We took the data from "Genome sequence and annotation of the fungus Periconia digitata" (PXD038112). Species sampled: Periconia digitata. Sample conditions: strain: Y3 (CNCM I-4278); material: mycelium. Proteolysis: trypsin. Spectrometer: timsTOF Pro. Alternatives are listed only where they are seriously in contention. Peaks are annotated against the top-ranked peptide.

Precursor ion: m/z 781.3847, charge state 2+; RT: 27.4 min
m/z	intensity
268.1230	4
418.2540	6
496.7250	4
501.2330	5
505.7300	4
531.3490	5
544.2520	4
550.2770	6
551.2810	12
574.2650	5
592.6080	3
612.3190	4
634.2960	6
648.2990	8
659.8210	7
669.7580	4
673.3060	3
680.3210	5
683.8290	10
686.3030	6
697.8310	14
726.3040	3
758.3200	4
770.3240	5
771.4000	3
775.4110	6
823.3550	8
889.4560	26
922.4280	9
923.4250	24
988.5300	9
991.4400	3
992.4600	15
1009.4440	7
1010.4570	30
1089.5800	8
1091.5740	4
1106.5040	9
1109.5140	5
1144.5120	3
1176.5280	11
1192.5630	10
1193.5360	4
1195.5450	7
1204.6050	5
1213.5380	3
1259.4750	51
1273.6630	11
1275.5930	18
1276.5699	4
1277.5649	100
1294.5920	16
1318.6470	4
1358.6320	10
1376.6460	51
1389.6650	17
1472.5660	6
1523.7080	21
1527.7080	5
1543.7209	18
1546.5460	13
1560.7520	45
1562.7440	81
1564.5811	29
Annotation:
y5: 531.3490
y7 +DE: 775.4110
y8 +N: 889.4560
y9 +V: 988.5300
y10 +T: 1089.5800
y11 +D: 1204.6050
y12 +N: 1318.6470
y12²⁺: 659.8210
y13 +A: 1389.6650
b7: 673.3060
b11: 1144.5120
b8-NH3: 770.3240
b12-H2O: 1213.5380
Proposed sequence: TAANDTVNDELSALK 90%
Modified residues: none; Calculated monoisotopic mass: 1560.7631 Da; Matched intensity: 12%; Bonds covered: 9 of 14; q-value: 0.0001; Protein: Uncharacterized protein (PDIGIT_LOCUS4824, A0A9W4XNP3); Protein positions: 1052-1066